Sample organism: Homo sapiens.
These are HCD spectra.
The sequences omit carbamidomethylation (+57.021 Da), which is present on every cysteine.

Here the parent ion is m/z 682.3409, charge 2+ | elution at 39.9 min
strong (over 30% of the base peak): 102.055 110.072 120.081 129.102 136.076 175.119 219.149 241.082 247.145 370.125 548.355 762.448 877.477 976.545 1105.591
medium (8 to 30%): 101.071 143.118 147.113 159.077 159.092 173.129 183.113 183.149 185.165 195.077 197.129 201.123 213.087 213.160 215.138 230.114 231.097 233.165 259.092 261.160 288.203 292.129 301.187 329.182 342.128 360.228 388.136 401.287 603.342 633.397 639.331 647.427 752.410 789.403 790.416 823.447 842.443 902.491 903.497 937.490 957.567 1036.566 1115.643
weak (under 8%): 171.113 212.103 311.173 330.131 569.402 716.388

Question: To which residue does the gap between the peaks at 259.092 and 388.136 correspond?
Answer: Spacing 129.044 -> glutamate (E), residue mass 129.043.

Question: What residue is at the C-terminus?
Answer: That is arginine (R).

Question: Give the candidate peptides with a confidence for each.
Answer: EEEVDDVFLIR
Confidence: near certain, 99%
Alternatives: n/a

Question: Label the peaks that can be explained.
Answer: 175.119 [y1]; 288.203 [y2]; 401.287 [y3]; 548.355 [y4]; 647.427 [y5]; 762.448 [y6]; 877.477 [y7]; 976.545 [y8]; 1105.591 [y9]; 259.092 [b2]; 388.136 [b3]; 241.082 [b2-H2O]; 370.125 [b3-H2O]; 102.055 [a1]; 231.097 [a2]; 219.149 [int VF-CO]; 233.165 [int FL-CO]; 247.145 [int VF]; 261.160 [int FL]; 330.131 [int VDD]; 360.228 [int VFL]; 120.081 [F immonium]

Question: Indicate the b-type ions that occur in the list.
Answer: b2 and b3.

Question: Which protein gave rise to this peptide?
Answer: G-rich sequence factor 1 (GRSF1, Q12849), residues 143 to 153.

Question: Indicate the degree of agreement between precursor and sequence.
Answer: Calculation gives m/z 682.3406, hence an error of +0.4 ppm.